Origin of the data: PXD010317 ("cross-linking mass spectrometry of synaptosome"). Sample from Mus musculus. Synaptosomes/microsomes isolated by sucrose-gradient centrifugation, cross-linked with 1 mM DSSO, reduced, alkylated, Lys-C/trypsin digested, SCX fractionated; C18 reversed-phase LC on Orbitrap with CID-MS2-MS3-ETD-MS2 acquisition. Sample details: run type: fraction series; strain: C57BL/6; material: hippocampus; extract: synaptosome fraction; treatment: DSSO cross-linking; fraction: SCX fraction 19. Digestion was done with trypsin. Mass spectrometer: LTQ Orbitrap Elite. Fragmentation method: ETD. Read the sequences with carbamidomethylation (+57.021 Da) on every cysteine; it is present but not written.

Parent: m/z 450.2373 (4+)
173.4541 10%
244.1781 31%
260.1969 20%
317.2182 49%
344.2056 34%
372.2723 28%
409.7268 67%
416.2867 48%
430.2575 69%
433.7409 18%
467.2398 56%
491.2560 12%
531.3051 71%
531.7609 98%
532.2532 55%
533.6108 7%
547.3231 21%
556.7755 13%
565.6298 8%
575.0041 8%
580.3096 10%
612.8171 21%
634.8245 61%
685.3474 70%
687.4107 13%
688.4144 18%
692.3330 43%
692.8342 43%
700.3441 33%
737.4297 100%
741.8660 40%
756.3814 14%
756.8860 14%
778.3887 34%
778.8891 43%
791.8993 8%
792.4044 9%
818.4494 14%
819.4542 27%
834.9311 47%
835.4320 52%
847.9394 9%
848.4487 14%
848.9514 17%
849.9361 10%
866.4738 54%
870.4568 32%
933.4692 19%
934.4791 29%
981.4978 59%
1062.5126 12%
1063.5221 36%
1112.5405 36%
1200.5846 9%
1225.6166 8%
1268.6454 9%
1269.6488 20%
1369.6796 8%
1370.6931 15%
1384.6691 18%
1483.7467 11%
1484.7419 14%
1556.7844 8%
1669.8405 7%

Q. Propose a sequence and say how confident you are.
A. SLVVSPHEDMRTWLK - firm, 99%

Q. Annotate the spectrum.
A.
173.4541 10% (unknown)
244.1781 31% (z2)
260.1969 20% (y2)
317.2182 49% (c3)
344.2056 34% (z5^2+)
372.2723 28% (unknown)
409.7268 67% (z6^2+)
416.2867 48% (c4)
430.2575 69% (z3)
433.7409 18% (c8^2+)
467.2398 56% (z7^2+)
491.2560 12% (c9^2+)
531.3051 71% (z4)
531.7609 98% (z8^2+)
532.2532 55% (unknown)
533.6108 7% (unknown)
547.3231 21% (y4)
556.7755 13% (c10^2+)
565.6298 8% (z14^3+)
575.0041 8% (unknown)
580.3096 10% (unknown)
612.8171 21% (unknown)
634.8245 61% (c11^2+)
685.3474 70% (c12^2+)
687.4107 13% (z5)
688.4144 18% (z5+H)
692.3330 43% (z11^2+)
692.8342 43% (z11^2+ isotope)
700.3441 33% (unknown)
737.4297 100% (c7)
741.8660 40% (z12^2+)
756.3814 14% (unknown)
756.8860 14% (unknown)
778.3887 34% (c13^2+)
778.8891 43% (c13^2+ isotope)
791.8993 8% (unknown)
792.4044 9% (unknown)
818.4494 14% (z6)
819.4542 27% (z6+H)
834.9311 47% (c14^2+)
835.4320 52% (c14^2+ isotope)
847.9394 9% (z14^2+)
848.4487 14% (z14^2+ isotope)
848.9514 17% (z14^2+ 2nd isotope)
849.9361 10% (unknown)
866.4738 54% (c8)
870.4568 32% (unknown)
933.4692 19% (z7)
934.4791 29% (z7+H)
981.4978 59% (c9)
1062.5126 12% (z8)
1063.5221 36% (z8+H)
1112.5405 36% (c10)
1200.5846 9% (z9+H)
1225.6166 8% (unknown)
1268.6454 9% (c11)
1269.6488 20% (unknown)
1369.6796 8% (c12)
1370.6931 15% (unknown)
1384.6691 18% (z11+H)
1483.7467 11% (unknown)
1484.7419 14% (unknown)
1556.7844 8% (unknown)
1669.8405 7% (unknown)

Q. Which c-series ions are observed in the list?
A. c3, c4, c7, c8, c9, c10, c11, c12, c13 and c14.